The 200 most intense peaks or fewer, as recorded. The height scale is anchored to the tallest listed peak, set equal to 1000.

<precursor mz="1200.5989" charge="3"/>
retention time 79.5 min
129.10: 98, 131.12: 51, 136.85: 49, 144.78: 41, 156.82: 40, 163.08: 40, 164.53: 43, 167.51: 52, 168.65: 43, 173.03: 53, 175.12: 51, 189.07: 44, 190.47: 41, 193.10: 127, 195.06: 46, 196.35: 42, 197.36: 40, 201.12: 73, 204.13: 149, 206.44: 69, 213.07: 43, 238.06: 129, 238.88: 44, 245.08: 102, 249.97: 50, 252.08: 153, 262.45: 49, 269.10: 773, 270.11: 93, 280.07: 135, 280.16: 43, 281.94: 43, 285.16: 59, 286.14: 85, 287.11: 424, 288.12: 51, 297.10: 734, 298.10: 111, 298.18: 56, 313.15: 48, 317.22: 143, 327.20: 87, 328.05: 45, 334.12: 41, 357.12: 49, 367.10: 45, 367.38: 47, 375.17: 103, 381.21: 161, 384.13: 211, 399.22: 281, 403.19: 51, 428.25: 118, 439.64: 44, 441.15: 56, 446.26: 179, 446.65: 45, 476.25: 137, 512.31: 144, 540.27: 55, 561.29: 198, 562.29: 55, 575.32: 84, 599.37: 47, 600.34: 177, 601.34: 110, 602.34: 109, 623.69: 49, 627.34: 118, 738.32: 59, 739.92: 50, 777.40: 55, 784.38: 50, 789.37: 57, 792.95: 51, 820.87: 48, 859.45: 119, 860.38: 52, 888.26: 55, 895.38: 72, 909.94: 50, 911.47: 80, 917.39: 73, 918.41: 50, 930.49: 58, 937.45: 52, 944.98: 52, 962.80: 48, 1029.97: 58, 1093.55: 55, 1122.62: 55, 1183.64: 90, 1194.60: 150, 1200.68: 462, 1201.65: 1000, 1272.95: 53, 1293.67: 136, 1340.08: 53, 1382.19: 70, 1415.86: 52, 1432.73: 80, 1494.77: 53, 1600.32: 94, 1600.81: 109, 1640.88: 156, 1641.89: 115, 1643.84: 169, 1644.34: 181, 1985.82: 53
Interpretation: KWSGPLSLQEVDEQPQHPLHVTYAGAAVDELGK (very likely, 90%)
Mods: none
Molecular formula: C161H247N43O51
Explained intensity: 16%
From protein: Phosphatidylethanolamine-binding protein 1 (PEBP1, P30086)
Residues: 7-39
Precursor neutral mass: 3598.775 Da
Fragment ions:
129.10	y1-H2O
193.10	b3-NH3++
204.13	y2
317.22	y3
428.25	y4-H2O
446.26	y4
561.29	y5
562.29	y5 isotope
859.45	y9
930.49	y10
944.98	y18-NH3++
1093.55	y11
1194.60	y12
1293.67	y13
1640.88	y16
1641.89	y16 isotope

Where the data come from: The material is from Homo sapiens. Recorded for this sample: clinical group: histologically normal; time: fetal; material: brain; extract: basic reversed-phase peptide fractionation; method: basic reversed-phase fractionation, LTQ Orbitrap Elite; fraction: 21. These are HCD spectra.